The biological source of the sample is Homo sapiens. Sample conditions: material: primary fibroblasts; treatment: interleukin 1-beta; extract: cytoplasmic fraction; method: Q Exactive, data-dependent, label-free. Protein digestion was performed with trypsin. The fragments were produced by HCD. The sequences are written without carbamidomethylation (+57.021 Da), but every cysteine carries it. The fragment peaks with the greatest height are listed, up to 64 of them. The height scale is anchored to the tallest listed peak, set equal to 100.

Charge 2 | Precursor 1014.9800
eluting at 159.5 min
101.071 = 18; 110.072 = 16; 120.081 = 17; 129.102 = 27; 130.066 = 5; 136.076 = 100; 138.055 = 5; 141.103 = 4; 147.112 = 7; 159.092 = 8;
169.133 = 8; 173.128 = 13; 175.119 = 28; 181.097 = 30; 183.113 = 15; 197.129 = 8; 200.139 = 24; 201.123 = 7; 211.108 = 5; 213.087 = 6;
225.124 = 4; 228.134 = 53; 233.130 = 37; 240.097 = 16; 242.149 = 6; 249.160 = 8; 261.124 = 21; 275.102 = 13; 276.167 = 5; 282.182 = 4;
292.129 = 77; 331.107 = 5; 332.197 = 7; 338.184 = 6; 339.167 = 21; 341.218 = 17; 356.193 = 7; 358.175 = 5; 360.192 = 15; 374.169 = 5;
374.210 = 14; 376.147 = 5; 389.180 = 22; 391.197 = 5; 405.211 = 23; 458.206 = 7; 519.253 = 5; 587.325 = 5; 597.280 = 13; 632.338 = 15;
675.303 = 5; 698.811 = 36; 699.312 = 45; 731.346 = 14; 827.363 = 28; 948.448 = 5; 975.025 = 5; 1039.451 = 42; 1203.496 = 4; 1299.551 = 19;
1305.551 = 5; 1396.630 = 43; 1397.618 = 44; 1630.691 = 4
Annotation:
y1: 175.119
y2: 338.184
y4: 597.280
y6: 827.363
y8: 1039.451
y10: 1299.551
y11: 1396.630
y11++: 698.811
b2: 292.129
b3: 405.211
b4: 519.253
b5: 632.338
b2-NH3: 275.102
internal LN-CO: 200.139
internal PD: 213.087
internal LN: 228.134
internal PY-CO: 233.130
internal QL: 242.149
internal PY: 261.124
internal LNL: 341.218
internal QLN: 356.193
internal PPY: 358.175
internal YPD: 376.147
imm. Q: 101.071
imm. Y: 136.076
y11++ 13C: 699.312
What it could be:
  YQLNLPPYPDTECVYR with an M+1 precursor [90%]
Molecular formula: C92H134N22O28S
Matched intensity: 63%
Protein match: NAD(P)H-hydrate epimerase (NAXE, Q8NCW5)
Position in protein: 271-286
Observed mass: 2027.945 Da (M+1 peak)
Stretches of unproven order: Y1-Q2, P7-Y8, P9-D10, T11-E12, C13-V14